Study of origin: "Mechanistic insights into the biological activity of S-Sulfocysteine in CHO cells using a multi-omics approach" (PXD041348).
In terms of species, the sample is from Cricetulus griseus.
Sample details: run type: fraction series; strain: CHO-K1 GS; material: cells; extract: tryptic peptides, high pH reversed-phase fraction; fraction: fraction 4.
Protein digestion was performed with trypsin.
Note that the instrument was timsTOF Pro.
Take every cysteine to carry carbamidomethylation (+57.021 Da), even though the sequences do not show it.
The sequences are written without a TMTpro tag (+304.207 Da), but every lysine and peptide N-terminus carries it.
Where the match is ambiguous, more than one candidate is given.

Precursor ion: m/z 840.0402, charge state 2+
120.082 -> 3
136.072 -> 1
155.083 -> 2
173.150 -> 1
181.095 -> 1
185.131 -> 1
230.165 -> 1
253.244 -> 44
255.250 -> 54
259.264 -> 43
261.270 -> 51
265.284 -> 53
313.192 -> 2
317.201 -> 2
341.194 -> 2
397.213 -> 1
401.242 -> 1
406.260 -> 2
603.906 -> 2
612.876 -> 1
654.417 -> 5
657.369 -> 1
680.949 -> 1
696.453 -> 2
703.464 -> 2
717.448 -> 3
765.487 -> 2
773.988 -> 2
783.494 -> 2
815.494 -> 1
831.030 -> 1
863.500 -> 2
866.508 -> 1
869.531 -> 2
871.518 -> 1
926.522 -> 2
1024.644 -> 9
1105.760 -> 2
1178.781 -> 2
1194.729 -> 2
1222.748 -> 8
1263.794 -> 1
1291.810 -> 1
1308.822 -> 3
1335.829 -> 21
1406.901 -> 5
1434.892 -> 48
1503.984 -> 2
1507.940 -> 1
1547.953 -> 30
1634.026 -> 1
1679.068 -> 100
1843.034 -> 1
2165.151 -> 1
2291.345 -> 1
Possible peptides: {"TWKPTLVIL": 0.95}
Modifications: only the fixed ones
Formula: C69[13C]14H137N13[15N]4O18
Calculated monoisotopic mass: 1678.0679 Da
Bonds covered: 6 of 8
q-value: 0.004
Ion assignments:
* 1679.068 = p
* 1434.892 = b7
* 1547.953 = b8
* 1335.829 = b6
* 1024.644 = b3
* 1222.748 = b5
* 1406.901 = a7
* 406.260 = b1
* 765.487 = b8-H2O^2+
* 831.030 = p-H2O^2+